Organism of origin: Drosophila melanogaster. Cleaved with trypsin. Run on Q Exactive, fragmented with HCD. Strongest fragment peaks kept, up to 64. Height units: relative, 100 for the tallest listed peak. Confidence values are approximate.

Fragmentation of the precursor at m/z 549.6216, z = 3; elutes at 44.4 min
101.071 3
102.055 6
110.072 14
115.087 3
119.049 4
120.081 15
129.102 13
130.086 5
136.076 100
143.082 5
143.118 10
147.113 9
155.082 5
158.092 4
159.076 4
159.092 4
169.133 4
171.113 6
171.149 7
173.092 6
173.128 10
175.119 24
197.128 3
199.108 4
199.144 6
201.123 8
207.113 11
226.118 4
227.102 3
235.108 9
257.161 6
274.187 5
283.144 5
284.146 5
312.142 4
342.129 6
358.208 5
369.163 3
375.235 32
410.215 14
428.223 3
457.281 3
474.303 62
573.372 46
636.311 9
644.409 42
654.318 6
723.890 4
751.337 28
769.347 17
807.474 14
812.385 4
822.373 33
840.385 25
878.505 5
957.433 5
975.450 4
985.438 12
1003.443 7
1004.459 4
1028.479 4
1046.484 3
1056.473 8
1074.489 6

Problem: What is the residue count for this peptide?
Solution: Number of residues: 15.

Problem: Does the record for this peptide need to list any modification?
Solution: Yes, the peptide has deamidation on N7.

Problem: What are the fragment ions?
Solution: y1 at 175.119 | y2 at 274.187 | y3 at 375.235 | y4 at 474.303 | y5 at 573.372 | y6 at 644.409 | y7 at 807.474 | y8 at 878.505 | y13^2+ at 723.890 | b4 at 428.223 | b6 at 654.318 | b7 at 769.347 | b8 at 840.385 | b9 at 1003.443 | b10 at 1074.489 | y1-NH3 at 158.092 | y2-NH3 at 257.161 | y3-NH3 at 358.208 | y4-NH3 at 457.281 | b4-H2O at 410.215 | b6-H2O at 636.311 | b7-H2O at 751.337 | b8-H2O at 822.373 | b9-H2O at 985.438 | b10-H2O at 1056.473 | a1 at 102.055 | a2 at 173.092 | a8 at 812.385 | a9 at 975.450 | a10 at 1046.484 | int. AA-CO at 115.087 | int. AA at 143.082 | int. AV-CO at 143.118 | int. AV at 171.113 | int. VV-CO at 171.149 | int. VT-CO at 173.128 | int. PE-CO at 199.108 | int. VV at 199.144 | int. VT at 201.123 | int. AY-CO at 207.113 | int. PE at 227.102 | int. AY at 235.108 | int. PEN[+0.9840] at 342.129 | immonium Y at 136.076

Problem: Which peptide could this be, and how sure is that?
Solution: EAARPEN[+0.9840]AYAVVTVR
Est. probability: 0.99

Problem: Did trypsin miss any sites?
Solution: There are none.

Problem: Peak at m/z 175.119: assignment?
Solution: m/z 175.119 is y1: the last residue (R), charge 1+.

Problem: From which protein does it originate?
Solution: IP09724p (Dmel\CG15877, Q9W019), residues 136 to 150.